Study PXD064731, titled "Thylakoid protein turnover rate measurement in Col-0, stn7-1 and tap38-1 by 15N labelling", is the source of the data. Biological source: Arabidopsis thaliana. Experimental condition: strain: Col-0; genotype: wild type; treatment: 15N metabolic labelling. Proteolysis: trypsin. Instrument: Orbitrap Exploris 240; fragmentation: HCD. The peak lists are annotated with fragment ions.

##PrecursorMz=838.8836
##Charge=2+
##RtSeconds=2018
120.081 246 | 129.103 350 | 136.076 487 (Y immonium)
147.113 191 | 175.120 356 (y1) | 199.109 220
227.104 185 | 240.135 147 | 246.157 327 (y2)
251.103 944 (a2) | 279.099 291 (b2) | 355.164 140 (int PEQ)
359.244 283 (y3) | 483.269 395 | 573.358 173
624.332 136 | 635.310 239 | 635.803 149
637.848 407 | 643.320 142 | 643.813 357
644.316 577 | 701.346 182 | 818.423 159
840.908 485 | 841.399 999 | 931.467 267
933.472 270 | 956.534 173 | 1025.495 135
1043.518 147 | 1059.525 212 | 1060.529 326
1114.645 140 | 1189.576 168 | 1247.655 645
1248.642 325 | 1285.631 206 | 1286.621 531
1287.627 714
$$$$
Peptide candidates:
1. DYNPEQNEDNVLAR, 90%
Formula: C69H105N21O28 | Calculated monoisotopic mass: 1675.7438 Da | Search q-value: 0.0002 | Measured neutral mass: 1675.753 Da | Residues the ladder does not order: D1-Y2, N3-V11